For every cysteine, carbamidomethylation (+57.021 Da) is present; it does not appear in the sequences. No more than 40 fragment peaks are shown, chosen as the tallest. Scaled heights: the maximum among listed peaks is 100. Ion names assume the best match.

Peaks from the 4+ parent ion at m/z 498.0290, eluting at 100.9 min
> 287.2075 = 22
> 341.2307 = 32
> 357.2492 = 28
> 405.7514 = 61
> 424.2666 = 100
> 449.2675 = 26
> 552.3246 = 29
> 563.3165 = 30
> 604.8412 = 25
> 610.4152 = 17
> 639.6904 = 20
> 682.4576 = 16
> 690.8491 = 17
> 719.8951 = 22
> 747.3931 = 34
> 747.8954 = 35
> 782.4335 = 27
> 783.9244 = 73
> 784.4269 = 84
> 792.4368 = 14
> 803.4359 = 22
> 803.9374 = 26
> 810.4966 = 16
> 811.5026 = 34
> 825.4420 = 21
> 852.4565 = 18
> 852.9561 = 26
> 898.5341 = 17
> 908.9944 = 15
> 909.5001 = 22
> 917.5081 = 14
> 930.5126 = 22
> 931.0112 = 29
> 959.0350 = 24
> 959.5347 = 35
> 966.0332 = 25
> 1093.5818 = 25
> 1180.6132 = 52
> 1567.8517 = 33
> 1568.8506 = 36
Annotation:
m/z 287.2075: c3
m/z 341.2307: z3
m/z 357.2492: y3
m/z 405.7514: z7^2
m/z 424.2666: c4
m/z 449.2675: z8^2
m/z 552.3246: c5
m/z 604.8412: z11^2
m/z 610.4152: z5
m/z 682.4576: z6+H
m/z 690.8491: c13^2
m/z 719.8951: z13^2
m/z 747.3931: c14^2
m/z 747.8954: c14^2 iso1
m/z 782.4335: c7
m/z 783.9244: z14^2
m/z 784.4269: z14^2 iso1
m/z 810.4966: z7
m/z 811.5026: z7+H
m/z 825.4420: c15^2
m/z 852.4565: z15^2
m/z 852.9561: z15^2 iso1
m/z 898.5341: z8+H
m/z 908.9944: z16^2
m/z 909.5001: z16^2 iso1
m/z 930.5126: c17^2
m/z 931.0112: c17^2 iso1
m/z 1093.5818: c10
m/z 1180.6132: c11
m/z 1567.8517: z14+H
m/z 1568.8506: z14+H iso1
Plausible peptides:
  GVLHQVMVPDSEALRIPK | 99%
Mods: none; Molecular formula: C88H149N25O25S; Precursor mass error: -0.4 ppm; Bonds covered: 11 of 17; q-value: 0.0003; From protein: DnaJ homolog subfamily C member 11 (Dnajc11, Q5U458); Species: Mus musculus; Precursor neutral mass: 1988.087 Da

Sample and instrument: Sample: Mus musculus. Experimental condition: run type: fraction series; strain: C57BL/6; material: hippocampus; extract: synaptosome fraction; treatment: DSSO cross-linking; fraction: SCX fraction 17. The proteins were cleaved with trypsin. For these measurements the instrument was LTQ Orbitrap Elite and fragmentation was done by ETD.